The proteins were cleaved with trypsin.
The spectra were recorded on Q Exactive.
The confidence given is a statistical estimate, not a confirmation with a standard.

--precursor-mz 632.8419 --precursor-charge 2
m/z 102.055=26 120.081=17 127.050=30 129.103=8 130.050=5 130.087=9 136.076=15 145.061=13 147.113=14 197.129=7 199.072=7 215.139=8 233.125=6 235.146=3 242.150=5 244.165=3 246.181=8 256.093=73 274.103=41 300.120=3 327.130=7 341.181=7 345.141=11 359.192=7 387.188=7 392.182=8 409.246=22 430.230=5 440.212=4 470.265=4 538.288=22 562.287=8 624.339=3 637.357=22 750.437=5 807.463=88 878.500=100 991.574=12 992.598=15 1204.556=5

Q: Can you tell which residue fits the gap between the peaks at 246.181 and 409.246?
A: With a residue mass of 163.063, tyrosine (Y) matches the gap of 163.065.

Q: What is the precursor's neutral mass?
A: By the relation M = (m/z − 1.00728) × 2, M is 1263.669 Da.

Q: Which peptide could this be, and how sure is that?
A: GSEIAGLVEYVK
Chance of being right: 99%
Next best: -

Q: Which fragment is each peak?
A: 878.500 -> y8, 807.463 -> y7, 256.093 -> b3-18, 274.103 -> b3, 127.050 -> b2-18, 102.055 -> immonium E, 637.357 -> y5, 409.246 -> y3, 538.288 -> y4, 136.076 -> immonium Y, 147.113 -> y1, 145.061 -> b2, 130.087 -> y1-17, 392.182 -> int. VEY, 129.103 -> y1-18, 246.181 -> y2, 359.192 -> a4, 387.188 -> b4, 242.150 -> int. IAG, 750.437 -> y6, 440.212 -> b5-18

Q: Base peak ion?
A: The signal at m/z 878.500 corresponds to y8, namely the last 8 residues (AGLVEYVK), charge 1+.

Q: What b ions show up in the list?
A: b2, b3 and b4.

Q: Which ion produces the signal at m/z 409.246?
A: You are looking at y3 at m/z 409.246, which corresponds to the last 3 residues (YVK), charge 1+.

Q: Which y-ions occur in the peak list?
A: y1, y2, y3, y4, y5, y6, y7 and y8.